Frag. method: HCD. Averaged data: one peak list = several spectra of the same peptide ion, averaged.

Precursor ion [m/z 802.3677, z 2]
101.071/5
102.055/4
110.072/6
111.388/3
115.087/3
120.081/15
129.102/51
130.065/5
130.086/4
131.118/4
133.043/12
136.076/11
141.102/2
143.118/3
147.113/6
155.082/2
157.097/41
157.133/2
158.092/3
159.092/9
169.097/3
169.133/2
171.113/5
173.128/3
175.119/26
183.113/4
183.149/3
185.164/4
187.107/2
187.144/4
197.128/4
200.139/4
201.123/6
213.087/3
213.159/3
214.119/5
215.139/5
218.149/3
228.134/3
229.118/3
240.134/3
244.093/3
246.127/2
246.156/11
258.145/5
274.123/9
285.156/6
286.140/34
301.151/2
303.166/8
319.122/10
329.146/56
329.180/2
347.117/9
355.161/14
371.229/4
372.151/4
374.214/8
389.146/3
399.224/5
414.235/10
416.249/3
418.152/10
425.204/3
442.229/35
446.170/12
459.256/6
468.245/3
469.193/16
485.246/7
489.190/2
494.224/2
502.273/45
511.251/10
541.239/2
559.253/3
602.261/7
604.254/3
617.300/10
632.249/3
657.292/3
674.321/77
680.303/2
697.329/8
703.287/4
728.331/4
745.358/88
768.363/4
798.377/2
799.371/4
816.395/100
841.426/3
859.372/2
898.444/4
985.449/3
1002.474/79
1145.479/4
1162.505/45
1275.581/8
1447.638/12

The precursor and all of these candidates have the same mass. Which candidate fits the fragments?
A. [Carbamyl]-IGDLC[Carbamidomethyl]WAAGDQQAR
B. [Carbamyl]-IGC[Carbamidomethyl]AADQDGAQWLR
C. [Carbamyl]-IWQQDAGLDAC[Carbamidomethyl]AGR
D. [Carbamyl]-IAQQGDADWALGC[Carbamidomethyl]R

Answer: A
b and y ions matched in the spectrum: 18 for A, 4 for B, 4 for C and 4 for D.

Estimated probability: 99%
Peak labels:
816.395  y_8
745.358  y_7
1002.474  y_9
674.321  y_6
329.146  b_3
129.102  a_1
1162.505  y_10
502.273  y_4
157.097  b_1
442.229  b_4
286.140  int(GDL)
175.119  y_1
446.170  int(GDLC[Carbamidomethyl])
133.043  imm C(cam)
1447.638  y_13
246.156  y_2
414.235  a_4
418.152  int(C[Carbamidomethyl]WA)
617.300  y_5
319.122  int(C[Carbamidomethyl]W-CO)
347.117  int(C[Carbamidomethyl]W)
274.123  int(LC[Carbamidomethyl])
159.092  imm W
1275.581  y_11
374.214  y_3
602.261  b_5
485.246  y_4-NH3
201.123  int(DL-CO)
101.071  imm Q
214.119  b_2
799.371  y_8-NH3
728.331  y_7-NH3
1145.479  y_10-NH3
372.151  int(DQQ)
985.449  y_9-NH3
657.292  y_6-NH3
389.146  int(DLC[Carbamidomethyl])
229.118  int(DL)
244.093  int(DQ)
158.092  y_1-NH3
246.127  int(LC[Carbamidomethyl]-CO)
798.377  y_8-H2O
489.190  int(C[Carbamidomethyl]WAA)
859.372  b_7
301.151  a_3